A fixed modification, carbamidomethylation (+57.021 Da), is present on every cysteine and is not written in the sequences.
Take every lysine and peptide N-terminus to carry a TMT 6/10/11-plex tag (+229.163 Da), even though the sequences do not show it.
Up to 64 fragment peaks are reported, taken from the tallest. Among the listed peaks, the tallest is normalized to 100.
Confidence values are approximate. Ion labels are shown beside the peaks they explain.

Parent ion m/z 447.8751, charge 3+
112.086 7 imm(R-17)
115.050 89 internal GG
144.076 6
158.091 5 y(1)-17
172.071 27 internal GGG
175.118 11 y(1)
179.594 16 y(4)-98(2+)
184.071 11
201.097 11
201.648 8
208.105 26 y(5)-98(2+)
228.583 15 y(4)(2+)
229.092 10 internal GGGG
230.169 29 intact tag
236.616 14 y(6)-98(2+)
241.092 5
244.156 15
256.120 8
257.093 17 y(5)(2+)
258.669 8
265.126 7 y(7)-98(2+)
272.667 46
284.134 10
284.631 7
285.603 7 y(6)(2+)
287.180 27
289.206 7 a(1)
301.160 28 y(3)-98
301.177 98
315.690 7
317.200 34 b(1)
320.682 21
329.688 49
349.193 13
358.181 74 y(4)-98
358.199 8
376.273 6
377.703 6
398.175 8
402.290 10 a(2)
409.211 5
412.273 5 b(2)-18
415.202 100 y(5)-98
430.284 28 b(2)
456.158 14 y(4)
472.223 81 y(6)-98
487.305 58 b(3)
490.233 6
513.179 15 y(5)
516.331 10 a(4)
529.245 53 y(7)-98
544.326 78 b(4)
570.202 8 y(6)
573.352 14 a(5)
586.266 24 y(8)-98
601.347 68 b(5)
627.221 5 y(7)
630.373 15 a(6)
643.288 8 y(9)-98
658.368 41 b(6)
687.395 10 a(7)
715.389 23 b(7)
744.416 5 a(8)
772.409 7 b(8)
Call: SLGGGGGGGGGGS[Phospho]R
P(correct): 0.99
Mods: phosphorylation on S13
Molecular formula: C46[13C]4H86N18[15N]O22P
Calculated mass: 1340.6037 Da
Mass error: -0.2 ppm
Bonds covered: 11 of 13
From protein: Uncharacterized protein (CHLRE_15g640000v5, A0A2K3CWN0)
Measured neutral mass: 1340.603 Da

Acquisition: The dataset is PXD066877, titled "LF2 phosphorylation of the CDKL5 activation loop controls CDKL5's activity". Taxon: Chlamydomonas reinhardtii. Conditions of this sample: method: TMT 6-plex, Q Exactive Plus. Proteins were cut into peptides with trypsin. Fragmentation used: HCD.